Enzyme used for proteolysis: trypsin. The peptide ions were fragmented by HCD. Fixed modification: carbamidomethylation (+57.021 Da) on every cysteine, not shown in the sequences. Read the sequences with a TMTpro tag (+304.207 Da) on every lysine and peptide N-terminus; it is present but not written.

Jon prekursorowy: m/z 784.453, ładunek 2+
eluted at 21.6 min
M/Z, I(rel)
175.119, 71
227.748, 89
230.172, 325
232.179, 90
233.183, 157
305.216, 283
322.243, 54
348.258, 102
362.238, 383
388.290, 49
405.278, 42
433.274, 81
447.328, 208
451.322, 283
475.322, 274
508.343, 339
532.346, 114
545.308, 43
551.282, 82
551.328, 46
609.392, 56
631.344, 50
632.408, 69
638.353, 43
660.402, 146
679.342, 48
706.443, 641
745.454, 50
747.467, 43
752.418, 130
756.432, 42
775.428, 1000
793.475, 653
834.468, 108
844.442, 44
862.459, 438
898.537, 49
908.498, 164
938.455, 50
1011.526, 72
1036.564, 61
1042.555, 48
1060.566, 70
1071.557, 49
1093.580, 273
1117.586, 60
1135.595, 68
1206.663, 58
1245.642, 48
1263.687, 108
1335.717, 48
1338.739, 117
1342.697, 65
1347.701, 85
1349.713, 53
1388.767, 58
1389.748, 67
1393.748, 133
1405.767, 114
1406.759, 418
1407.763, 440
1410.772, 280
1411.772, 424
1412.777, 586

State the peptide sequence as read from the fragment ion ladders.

The precursor at m/z 784.453 with charge 2+ has a neutral mass of 1566.891 Da.

y ladder, starting at 19.018 for water plus a proton, read from the C-terminus:
y1 451.322: +432.304 = K(+304.21)
y2 508.343: +57.021 = G
y3 609.392: +101.049 = T
y4 706.443: +97.051 = P
y5 793.475: +87.032 = S
y6 908.498: +115.023 = D
y7 1036.564: +128.066 = Q
y8 1093.580: +57.016 = G
y9 1206.663: +113.083 = L/I
What remains between the final y ion and the whole peptide (MH+)? 361.24 = G with the terminal +304.21

b ions in order from the N-terminus, measured from a proton (1.007):
b1 362.238: +361.231 = G with the terminal +304.21
b2 475.322: +113.084 = L/I
b3 532.346: +57.024 = G
b4 660.402: +128.056 = Q
b5 775.428: +115.026 = D
b6 862.459: +87.031 = S
b8 1060.566: +198.107 = a gap that could be P + T
b9 1117.586: +57.020 = G
The last b ion falls 432.30 short of MH+ minus water, which corresponds to K(+304.21)

Result: GIGQDSPTGK, 1566.886 Da (calculated). These steps cannot tell L from I.

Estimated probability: 0.99
Fragment assignments:
  451.322 y1+
  508.343 y2+
  609.392 y3+
  706.443 y4+
  793.475 y5+
  908.498 y6+
  1036.564 y7+
  1093.580 y8+
  1206.663 y9+
  362.238 b1+
  475.322 b2+
  532.346 b3+
  660.402 b4+
  775.428 b5+
  862.459 b6+
  1060.566 b8+
  1117.586 b9+
  844.442 b6-H2O+
  1042.555 b8-H2O+
  447.328 a2+
  632.408 a4+
  834.468 a6+
  305.216 tag ion